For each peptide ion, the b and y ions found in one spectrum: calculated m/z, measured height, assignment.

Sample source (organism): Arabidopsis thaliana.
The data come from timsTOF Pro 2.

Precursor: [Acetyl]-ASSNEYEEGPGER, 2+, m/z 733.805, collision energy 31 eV
515.257(917) y5, 644.300(447) y6
694.268(999) b6, 773.342(567) y7
936.406(947) y8, 1065.448(477) y9

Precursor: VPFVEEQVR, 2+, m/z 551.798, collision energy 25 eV
344.197(708) b3, 402.246(149) y3
531.289(611) y4, 660.331(388) y5
759.400(440) y6, 906.468(522) y7
1003.521(999) y8

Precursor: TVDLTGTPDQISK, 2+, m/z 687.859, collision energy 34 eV
316.150(773) b3, 530.282(526) b5
587.304(393) b6, 590.314(140) y5
687.367(939) y6, 688.351(320) b7
788.415(466) y7, 845.436(999) y8
946.484(519) y9, 1174.595(500) y11
1228.606(586) b12

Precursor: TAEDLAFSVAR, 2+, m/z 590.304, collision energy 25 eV
246.156(999) y2, 302.135(684) b3
530.246(606) b5, 579.325(928) y5
650.362(983) y6, 763.446(976) y7
878.473(551) y8, 1007.516(527) y9

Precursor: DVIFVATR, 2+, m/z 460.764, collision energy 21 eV
215.103(329) b2, 347.204(418) y3
446.272(472) y4, 475.255(380) b4
593.341(999) y5, 706.425(457) y6

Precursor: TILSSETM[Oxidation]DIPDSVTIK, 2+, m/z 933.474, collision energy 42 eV
328.223(647) b3, 361.245(491) y3
415.255(427) b4, 460.313(647) y4
502.287(64) b5, 547.345(294) y5
631.330(554) b6, 732.377(589) b7
759.425(999) y7, 987.536(214) y9
994.440(329) b9, 1107.524(439) b10
1134.571(445) y10, 1235.619(399) y11
1364.661(473) y12, 1651.809(531) y15

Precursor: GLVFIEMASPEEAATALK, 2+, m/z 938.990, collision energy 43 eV
270.181(999) b3, 417.250(693) b4
503.319(753) y5, 530.334(693) b5
574.356(879) y6, 659.376(462) b6
790.417(574) b7, 861.454(760) b8
929.494(671) y9, 948.486(917) b9
1016.526(410) y10, 1087.563(395) y11
1218.604(373) y12, 1347.646(626) y13
1460.730(910) y14

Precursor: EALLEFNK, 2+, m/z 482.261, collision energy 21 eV
261.156(624) y2, 314.171(254) b3
408.224(50) y3, 537.267(188) y4
650.351(999) y5, 763.435(613) y6
834.472(618) y7

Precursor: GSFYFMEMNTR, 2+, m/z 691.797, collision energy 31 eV
276.167(724) y2, 390.210(391) y3
521.250(637) y4, 602.261(384) b5
650.293(999) y5, 781.333(253) y6
862.344(405) b7, 928.402(565) y7
1091.465(478) y8, 1238.533(159) y9

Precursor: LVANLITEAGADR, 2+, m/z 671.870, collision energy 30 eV
290.146(323) y2, 398.240(127) b4
418.204(392) y4, 489.242(460) y5
511.324(387) b5, 618.284(353) y6
624.408(676) b6, 719.332(999) y7
832.416(475) y8, 945.500(362) y9
1059.543(98) y10, 1130.580(421) y11

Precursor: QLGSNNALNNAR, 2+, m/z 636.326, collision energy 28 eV
360.199(185) y3, 474.242(278) y4
587.326(906) y5, 658.363(608) y6
772.406(741) y7, 798.410(937) b8
886.449(433) y8, 973.481(711) y9
1030.502(803) y10, 1143.587(999) y11

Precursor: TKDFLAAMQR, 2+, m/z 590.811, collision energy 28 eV
303.178(681) y2, 434.218(759) y3
505.255(999) y4, 576.292(736) y5
689.376(837) y6, 836.445(550) y7
951.472(837) y8